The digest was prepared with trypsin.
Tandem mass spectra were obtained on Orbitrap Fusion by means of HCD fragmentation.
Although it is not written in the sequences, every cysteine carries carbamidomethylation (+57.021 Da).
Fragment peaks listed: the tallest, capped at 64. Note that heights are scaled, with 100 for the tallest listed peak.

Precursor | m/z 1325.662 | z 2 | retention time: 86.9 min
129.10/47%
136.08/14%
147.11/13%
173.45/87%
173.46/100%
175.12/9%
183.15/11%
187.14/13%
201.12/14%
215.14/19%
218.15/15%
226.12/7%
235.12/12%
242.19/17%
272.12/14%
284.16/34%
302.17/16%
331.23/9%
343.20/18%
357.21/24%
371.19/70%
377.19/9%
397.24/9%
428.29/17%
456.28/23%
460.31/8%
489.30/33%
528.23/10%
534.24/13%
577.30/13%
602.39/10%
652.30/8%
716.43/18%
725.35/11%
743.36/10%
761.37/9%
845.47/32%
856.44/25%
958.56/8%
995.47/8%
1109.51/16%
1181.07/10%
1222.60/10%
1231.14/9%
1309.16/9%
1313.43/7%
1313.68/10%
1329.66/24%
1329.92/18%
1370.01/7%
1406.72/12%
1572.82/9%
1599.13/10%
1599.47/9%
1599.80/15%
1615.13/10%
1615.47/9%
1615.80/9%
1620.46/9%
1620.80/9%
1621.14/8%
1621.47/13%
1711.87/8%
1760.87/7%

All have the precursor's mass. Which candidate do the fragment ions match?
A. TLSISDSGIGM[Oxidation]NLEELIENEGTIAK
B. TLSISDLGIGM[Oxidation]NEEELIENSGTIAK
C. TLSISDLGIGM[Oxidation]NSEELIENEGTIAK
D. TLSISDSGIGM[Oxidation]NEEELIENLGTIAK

D (TLSISDSGIGM[Oxidation]NEEELIENLGTIAK). The matched b and y ions number 8 for A, 6 for B, 6 for C and 12 for D.

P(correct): 99%
Fragment matches: y1 = 147.11, y2 = 218.15, y3 = 331.23, y5 = 489.30, y6 = 602.39, y7 = 716.43, y8 = 845.47, y9 = 958.56, y14 = 1572.82, b2 = 215.14, b3 = 302.17, b8 = 761.37, y1-18 = 129.10, y2-17 = 201.12, b3-18 = 284.16, b4-18 = 397.24, b8-18 = 743.36, b9-18 = 856.44, a2 = 187.14, int. GTIA = 343.20